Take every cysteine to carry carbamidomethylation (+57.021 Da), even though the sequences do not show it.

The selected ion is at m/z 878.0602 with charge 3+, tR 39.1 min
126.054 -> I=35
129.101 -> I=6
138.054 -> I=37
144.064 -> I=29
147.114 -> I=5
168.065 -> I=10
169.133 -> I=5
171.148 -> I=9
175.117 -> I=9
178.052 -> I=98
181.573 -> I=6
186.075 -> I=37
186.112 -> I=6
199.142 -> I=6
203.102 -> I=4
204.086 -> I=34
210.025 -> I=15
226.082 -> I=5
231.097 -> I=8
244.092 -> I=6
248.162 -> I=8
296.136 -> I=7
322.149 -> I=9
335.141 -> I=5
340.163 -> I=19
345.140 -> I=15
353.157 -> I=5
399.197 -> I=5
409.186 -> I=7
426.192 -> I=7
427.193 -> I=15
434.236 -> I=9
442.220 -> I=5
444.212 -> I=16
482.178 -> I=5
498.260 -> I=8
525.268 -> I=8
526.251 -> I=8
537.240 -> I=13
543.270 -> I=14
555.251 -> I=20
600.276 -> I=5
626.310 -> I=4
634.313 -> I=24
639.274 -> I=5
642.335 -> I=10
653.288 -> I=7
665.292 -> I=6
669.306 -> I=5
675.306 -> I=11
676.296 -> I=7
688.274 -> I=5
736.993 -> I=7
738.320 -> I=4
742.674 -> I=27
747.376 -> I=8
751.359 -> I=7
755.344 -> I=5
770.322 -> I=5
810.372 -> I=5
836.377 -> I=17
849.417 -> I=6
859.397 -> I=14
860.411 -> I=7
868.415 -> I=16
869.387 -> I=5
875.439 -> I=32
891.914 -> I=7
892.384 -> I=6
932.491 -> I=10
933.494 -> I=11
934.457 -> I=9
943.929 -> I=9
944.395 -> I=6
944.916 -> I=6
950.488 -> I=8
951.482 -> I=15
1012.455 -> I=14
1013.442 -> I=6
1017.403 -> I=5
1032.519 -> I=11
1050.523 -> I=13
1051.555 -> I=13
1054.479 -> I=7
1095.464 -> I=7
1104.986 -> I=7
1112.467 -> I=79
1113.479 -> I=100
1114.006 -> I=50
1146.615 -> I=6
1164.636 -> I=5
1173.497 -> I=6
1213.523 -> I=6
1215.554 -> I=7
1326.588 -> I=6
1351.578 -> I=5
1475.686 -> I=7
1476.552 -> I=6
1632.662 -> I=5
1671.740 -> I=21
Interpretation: TTHSQPVTSDCHPLCAWTK with O-linked sugar of composition HexNAc2 (+406.159 Da) (unlocalised) [0.90]
Peak annotations: HexNAc fragment oxonium 138.054; HexNAc-H2O oxonium 186.075; HexNAc oxonium 204.086; y7 875.439; HexNAc fragment oxonium 144.064; Y0^3 742.674; y14 1671.740; b5 555.251; b3 340.163; y14^2 836.377; b4 427.193; y17^2 1012.455; b5-H2O 537.240; y17^3 675.306; HexNAc-2H2O oxonium 168.065; y16^2 943.929; y3 434.236; b3-H2O 322.149; y2 248.162; b4-H2O 409.186; b10 1054.479; b12^2 676.296; y15-NH3^2 891.914; b7 751.359; y1-H2O 129.101; internal-HSQ 353.157; Y1^3 810.372; a4 399.197; b12 1351.578; y1 147.114; b2 203.102; y12^2 738.320

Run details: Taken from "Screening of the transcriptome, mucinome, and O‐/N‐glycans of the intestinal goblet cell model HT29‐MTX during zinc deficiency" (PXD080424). The sample originates from Homo sapiens. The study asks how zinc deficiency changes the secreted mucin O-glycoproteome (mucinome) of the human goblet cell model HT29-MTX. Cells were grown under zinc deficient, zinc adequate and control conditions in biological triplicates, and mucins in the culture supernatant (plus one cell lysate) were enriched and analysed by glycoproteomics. Cleavage enzyme: trypsin. Instrument and fragmentation method: Orbitrap Eclipse, HCD.